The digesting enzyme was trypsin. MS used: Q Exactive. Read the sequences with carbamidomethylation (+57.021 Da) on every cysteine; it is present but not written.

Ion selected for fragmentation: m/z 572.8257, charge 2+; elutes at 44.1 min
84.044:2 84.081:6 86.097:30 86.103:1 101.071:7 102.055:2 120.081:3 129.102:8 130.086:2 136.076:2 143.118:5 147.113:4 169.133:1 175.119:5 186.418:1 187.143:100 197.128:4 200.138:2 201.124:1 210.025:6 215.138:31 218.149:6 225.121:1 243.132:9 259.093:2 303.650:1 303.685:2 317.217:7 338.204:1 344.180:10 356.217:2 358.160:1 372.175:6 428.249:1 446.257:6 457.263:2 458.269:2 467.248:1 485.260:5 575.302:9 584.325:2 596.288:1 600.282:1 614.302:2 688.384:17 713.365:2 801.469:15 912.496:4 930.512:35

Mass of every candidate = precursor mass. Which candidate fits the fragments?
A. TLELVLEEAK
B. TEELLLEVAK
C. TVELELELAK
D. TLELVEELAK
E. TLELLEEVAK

E, that is, TLELLEEVAK. Counting the matched b and y ions gives 8 for A, 4 for B, 3 for C, 8 for D and 11 for E.

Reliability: 99%
Interpreted peaks: 147.113 (y1+); 218.149 (y2+); 317.217 (y3+); 446.257 (y4+); 575.302 (y5+); 688.384 (y6+); 801.469 (y7+); 930.512 (y8+); 215.138 (b2+); 344.180 (b3+); 457.263 (b4+); 129.102 (y1-H2O+); 130.086 (y1-NH3+); 200.138 (y2-H2O+); 201.124 (y2-NH3+); 428.249 (y4-H2O+); 912.496 (y8-H2O+); 197.128 (b2-H2O+); 187.143 (a2+); 225.121 (internal-LE-H2O); 243.132 (internal-LE); 259.093 (internal-EE); 338.204 (internal-LEL-H2O); 356.217 (internal-LEL); 358.160 (internal-EEV); 372.175 (internal-LEE); 485.260 (internal-ELLE); 84.044 (immonium E-H2O); 84.081 (immonium K-NH3); 86.097 (immonium L/I); 102.055 (immonium E)